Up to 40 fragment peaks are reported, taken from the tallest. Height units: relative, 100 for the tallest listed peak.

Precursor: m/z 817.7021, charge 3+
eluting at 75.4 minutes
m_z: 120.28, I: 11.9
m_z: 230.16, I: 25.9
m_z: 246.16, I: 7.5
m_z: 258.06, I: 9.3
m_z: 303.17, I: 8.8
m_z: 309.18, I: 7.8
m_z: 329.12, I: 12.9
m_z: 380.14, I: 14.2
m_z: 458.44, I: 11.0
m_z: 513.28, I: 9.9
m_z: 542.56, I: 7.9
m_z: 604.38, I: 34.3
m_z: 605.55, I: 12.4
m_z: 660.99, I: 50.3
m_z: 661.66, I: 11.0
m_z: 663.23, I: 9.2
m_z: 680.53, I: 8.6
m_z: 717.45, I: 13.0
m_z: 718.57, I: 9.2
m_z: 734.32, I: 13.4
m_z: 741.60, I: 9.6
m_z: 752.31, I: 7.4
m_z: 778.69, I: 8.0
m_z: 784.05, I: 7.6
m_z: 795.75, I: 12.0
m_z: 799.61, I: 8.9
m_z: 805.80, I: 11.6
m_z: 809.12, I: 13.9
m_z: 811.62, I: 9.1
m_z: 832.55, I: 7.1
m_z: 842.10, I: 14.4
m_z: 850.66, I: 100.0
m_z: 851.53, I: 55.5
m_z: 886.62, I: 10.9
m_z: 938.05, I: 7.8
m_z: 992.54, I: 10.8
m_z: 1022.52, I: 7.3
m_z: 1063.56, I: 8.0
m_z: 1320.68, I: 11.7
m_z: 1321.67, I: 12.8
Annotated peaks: 246.16: y2 +VK, 303.17: y3 +G, 604.38: y6 +PGF, 717.45: y7 +I, 832.55: y8 +D, 992.54: y9 +C[+57.0215], 1063.56: y10 +A, 1320.68: y12 +PC[+57.0215], 660.99: y12^2, 850.66: y16^2, 752.31: b8, 663.23: b7-H2O, 734.32: b8-H2O, 120.28: Imm-F, 605.55: y6 13C
First choice: GSC[+57.0215]ATGFAPPNAPC[+57.0215]AC[+57.0215]DIPGFGVK
Posterior probability: 90%
Alternative assignments: none found
Modifications: carbamidomethylation on C3, carbamidomethylation on C14 and carbamidomethylation on C16
Elemental formula: C105H159N29O33S3
Cleavages seen: 9 of 23
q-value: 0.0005

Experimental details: The sample originates from Methylorubrum extorquens PA1. Sample conditions: strain: PA1; material: bacterial cells; setting: in planta (Arabidopsis thaliana phyllosphere). Digested with trypsin. Peptides were fragmented with HCD and the spectra were recorded on Orbitrap Fusion. Expect fragment mass errors of up to 0.5 m/z.